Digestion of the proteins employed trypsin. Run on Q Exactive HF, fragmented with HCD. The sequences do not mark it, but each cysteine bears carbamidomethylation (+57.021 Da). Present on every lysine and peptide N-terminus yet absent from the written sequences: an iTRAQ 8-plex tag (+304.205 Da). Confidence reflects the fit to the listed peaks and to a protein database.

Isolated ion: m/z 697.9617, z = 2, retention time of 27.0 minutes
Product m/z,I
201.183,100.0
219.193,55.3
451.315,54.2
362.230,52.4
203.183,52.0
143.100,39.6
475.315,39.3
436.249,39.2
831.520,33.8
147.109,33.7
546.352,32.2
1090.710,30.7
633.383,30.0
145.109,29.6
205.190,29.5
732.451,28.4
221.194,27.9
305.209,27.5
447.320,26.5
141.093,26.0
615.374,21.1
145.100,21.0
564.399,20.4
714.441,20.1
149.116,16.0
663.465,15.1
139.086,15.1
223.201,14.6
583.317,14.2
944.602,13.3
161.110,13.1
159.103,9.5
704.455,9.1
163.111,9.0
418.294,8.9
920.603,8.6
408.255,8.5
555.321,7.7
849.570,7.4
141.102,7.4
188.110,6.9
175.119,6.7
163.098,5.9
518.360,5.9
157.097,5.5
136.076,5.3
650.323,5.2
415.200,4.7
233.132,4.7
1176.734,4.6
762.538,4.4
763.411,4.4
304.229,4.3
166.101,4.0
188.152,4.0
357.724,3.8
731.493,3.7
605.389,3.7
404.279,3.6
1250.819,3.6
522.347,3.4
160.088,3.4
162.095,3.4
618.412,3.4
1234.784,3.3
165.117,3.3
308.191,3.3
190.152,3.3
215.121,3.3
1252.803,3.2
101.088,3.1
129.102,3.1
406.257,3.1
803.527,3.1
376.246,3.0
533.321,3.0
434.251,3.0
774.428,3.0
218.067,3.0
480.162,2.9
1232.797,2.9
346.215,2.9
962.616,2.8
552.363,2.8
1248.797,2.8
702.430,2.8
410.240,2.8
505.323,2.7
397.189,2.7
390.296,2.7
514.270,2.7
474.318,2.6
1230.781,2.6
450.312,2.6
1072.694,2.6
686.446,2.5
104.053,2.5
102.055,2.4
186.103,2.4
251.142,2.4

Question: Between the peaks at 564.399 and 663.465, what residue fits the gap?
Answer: Observed 99.066, residue mass 99.068, matched to valine (V).

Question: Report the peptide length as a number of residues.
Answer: A total of 8 residues.

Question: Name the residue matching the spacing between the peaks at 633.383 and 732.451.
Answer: Gap: 99.068 | Match: valine (V) | Residue mass: 99.068

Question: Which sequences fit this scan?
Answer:
* GLASVVLK (prob. 0.99)

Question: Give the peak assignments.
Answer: 305.209 whole tag, 362.230 b1, 447.320 a2, 451.315 y1, 475.315 b2, 518.360 a3, 546.352 b3, 564.399 y2, 605.389 a4, 615.374 b4-H2O, 633.383 b4, 663.465 y3, 704.455 a5, 714.441 b5-H2O, 732.451 b5, 762.538 y4, 803.527 a6, 831.520 b6, 849.570 y5, 920.603 y6, 944.602 b7